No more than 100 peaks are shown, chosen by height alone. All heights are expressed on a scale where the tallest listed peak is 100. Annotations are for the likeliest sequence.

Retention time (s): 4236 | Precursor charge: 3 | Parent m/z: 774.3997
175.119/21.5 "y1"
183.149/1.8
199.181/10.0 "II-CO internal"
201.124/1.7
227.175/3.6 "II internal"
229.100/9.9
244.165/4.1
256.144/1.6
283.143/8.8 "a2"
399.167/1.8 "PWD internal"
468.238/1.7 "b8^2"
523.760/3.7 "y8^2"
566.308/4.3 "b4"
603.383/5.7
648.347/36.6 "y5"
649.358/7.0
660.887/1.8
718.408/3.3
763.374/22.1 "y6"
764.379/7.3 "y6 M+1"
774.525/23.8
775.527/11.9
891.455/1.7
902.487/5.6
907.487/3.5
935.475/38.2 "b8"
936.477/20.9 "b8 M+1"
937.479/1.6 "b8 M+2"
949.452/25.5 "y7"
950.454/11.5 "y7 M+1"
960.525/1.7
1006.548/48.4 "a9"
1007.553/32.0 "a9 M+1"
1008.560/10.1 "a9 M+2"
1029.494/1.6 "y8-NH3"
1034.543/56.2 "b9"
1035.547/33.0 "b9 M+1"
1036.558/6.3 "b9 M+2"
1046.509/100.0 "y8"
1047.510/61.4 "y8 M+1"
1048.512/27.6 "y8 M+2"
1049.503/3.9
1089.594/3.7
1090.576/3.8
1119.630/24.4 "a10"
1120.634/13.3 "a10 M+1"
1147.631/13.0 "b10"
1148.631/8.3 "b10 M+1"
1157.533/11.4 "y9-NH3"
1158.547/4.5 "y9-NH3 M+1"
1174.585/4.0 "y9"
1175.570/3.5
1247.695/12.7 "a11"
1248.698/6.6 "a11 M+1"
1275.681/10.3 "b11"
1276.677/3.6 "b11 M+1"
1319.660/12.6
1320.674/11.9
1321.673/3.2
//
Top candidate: YFVRPNTGVIQPWDSC(cam)IIR, probability 99%
Theoretical neutral mass: 2320.1787 Da
Share of listed intensity explained: 85%
Cleavages seen: 9 of 18
Species: Arabidopsis thaliana
Neutral mass: 2320.177 Da

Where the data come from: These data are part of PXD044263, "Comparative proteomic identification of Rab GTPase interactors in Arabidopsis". Organism: Arabidopsis thaliana. The sample: strain: Col-0; material: roots; treatment: naphthyl acetic acid; dose: 5 µM; time: 3 days after treatment (17 days growth); medium: 0.3x Murashige and Skoog, 1% sucrose, liquid; extract: anti-GFP co-immunoprecipitation of crosslinked microsomes. The peptides result from digestion with trypsin. Mass spectrometer used: Q Exactive.